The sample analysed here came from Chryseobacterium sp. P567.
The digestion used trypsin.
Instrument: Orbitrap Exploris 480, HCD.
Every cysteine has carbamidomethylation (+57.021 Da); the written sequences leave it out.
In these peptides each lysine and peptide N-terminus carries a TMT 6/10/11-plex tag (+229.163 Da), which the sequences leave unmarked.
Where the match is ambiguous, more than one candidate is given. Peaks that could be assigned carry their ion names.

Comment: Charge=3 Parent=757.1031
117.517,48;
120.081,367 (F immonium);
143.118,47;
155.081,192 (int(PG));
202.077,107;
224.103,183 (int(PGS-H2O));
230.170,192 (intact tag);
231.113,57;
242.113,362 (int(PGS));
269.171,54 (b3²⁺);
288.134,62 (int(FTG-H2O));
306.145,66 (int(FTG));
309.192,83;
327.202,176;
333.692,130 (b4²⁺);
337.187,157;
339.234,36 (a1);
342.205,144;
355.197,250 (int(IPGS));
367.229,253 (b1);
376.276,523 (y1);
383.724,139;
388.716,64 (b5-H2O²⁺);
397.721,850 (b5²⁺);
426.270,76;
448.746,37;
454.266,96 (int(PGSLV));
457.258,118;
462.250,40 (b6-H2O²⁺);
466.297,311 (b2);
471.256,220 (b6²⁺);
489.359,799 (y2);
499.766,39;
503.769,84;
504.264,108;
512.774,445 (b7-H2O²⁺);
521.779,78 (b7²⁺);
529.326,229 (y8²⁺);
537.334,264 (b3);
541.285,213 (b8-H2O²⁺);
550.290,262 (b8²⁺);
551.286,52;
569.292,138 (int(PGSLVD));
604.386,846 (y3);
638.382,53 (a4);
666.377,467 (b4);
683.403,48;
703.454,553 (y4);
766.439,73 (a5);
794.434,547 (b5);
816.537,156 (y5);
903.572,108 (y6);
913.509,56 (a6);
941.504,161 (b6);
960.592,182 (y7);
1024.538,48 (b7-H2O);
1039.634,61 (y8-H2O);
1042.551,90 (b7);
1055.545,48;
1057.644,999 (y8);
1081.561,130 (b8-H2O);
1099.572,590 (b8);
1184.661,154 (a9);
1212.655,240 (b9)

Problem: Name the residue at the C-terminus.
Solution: K = lysine.

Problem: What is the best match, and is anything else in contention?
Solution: HVAEQFTGIPGSLVDIK - secure

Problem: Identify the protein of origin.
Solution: ATP synthase subunit beta (atpD, A0A1Z3W0T5, Chryseobacterium indologenes), residues 443 to 459 (other genes whose proteins hold it: 1).

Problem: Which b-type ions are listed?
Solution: b1, b2, b3, b4, b5, b6, b7, b8 and b9.

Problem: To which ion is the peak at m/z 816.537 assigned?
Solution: Peak at m/z 816.537, assigned y5: the last 5 residues (LVDIK), charge 1+.